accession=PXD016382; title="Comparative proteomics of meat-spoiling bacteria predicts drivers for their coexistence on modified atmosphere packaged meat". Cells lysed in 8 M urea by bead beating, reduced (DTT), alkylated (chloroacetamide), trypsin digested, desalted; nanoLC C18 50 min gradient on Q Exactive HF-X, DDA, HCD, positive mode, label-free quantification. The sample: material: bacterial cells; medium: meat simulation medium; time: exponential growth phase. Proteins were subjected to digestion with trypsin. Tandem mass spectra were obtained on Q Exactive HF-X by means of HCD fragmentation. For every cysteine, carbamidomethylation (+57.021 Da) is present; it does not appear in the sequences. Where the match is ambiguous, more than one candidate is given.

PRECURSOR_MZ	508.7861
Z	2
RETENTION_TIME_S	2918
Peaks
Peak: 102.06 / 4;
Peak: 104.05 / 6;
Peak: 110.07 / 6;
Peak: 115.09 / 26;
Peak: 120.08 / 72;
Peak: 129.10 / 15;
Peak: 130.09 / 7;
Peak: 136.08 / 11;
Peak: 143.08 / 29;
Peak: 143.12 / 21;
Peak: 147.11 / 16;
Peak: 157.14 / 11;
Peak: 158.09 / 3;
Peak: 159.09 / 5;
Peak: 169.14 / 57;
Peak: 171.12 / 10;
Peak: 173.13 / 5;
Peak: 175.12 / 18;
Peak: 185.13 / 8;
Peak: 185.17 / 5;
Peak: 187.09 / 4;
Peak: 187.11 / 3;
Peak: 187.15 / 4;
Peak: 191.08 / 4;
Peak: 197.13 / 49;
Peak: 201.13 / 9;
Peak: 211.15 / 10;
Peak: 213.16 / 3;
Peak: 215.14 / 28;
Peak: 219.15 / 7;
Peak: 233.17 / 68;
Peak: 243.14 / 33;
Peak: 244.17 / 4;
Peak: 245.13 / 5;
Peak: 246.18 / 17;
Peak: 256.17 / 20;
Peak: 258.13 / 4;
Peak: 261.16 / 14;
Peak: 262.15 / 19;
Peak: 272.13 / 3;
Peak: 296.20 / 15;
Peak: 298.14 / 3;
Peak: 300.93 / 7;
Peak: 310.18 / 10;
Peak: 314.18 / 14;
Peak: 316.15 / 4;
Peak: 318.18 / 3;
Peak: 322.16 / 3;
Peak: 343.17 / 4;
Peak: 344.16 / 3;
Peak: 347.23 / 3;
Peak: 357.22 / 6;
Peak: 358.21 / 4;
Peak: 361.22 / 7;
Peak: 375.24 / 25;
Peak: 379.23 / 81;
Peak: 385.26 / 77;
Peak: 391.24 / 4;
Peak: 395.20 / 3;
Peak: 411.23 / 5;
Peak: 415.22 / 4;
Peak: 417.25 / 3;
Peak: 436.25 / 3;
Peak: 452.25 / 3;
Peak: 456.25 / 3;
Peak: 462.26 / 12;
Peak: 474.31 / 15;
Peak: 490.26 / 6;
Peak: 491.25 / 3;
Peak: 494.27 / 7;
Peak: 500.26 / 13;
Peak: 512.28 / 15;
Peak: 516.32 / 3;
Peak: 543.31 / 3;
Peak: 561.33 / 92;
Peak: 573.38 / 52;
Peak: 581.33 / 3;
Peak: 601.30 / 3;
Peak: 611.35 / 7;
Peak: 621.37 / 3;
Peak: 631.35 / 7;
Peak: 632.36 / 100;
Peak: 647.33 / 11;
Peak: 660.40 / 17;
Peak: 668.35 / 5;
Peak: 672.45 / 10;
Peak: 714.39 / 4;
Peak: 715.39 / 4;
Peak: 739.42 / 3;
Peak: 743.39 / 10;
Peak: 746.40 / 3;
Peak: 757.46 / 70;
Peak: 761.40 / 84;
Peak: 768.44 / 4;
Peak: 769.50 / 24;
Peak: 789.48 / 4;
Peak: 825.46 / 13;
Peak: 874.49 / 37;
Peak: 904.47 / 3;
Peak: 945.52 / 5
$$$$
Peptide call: AALEAWISR
How sure: 99%
Monoisotopic mass: 1015.5451 Da | Error: +12.4 ppm | Matched intensity: 32% | Order not fixed by the main ion series: none
Peak assignments:
m/z 175.12: y1+
m/z 262.15: y2+
m/z 375.24: y3+
m/z 561.33: y4+
m/z 632.36: y5+
m/z 761.40: y6+
m/z 874.49: y7+
m/z 945.52: y8+
m/z 143.08: b2+
m/z 256.17: b3+
m/z 456.25: b5+
m/z 158.09: y1-NH3+
m/z 245.13: y2-NH3+
m/z 358.21: y3-NH3+
m/z 543.31: y4-H2O+
m/z 743.39: y6-H2O+
m/z 115.09: a2+
m/z 314.18: internal-ALE
m/z 102.06: imm E
m/z 159.09: imm W